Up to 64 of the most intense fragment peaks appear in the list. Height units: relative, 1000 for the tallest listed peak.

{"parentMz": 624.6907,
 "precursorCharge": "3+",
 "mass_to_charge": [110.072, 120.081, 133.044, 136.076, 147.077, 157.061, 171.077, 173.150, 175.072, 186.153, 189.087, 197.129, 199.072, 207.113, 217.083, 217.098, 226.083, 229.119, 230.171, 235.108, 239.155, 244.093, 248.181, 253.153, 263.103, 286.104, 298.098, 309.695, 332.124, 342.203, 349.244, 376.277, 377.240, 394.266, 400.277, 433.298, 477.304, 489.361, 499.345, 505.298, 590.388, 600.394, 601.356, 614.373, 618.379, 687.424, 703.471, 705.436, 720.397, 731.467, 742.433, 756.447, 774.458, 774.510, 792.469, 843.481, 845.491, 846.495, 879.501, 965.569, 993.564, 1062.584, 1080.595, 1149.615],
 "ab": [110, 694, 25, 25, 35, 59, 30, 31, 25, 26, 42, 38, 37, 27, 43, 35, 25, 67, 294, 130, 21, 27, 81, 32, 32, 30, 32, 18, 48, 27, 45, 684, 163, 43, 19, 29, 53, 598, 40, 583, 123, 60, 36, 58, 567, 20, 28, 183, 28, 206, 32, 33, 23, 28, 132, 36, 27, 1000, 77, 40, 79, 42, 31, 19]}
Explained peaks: 120.081: imm(F), 147.077: SS-CO internal, 157.061: SS-H2O internal, 175.072: SS internal, 189.087: SE-CO internal, 199.072: SE-H2O internal, 207.113: FS-CO internal, 217.083: SE internal, 217.098: FS-H2O internal, 229.119: LN[Deamidated] internal, 230.171: intact tag, 235.108: FS internal, 263.103: N[Deamidated]F internal, 342.203: LLN[Deamidated] internal, 349.244: a(1), 376.277: y(1), 377.240: b(1), 477.304: a(2), 489.361: y(2), 505.298: b(2), 590.388: a(3), 600.394: y(3)-H2O, 601.356: b(3)-NH3, 618.379: b(3), 687.424: y(4)-H2O, 703.471: a(4), 705.436: y(4), 731.467: b(4), 774.458: y(5)-H2O, 792.469: y(5), 846.495: b(5), 879.501: y(6), 965.569: a(6), 993.564: b(6), 1062.584: b(7)-H2O, 1080.595: b(7), 1149.615: b(8)-H2O
Match: [TMT6plex]-FQLLN[Deamidated]FSSSELK[TMT6plex] - high, 98%
Theoretical neutral mass: 1871.0446 Da
Explained intensity: 87%
From protein: Cell adhesion molecule 1 (Cadm1, Q8R5M8)
Position in protein: 100-111
Taxon: Mus musculus

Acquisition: The sample derives from Mus musculus. Recorded for this sample: strain: C57BL/6J; material: pancreatic islets.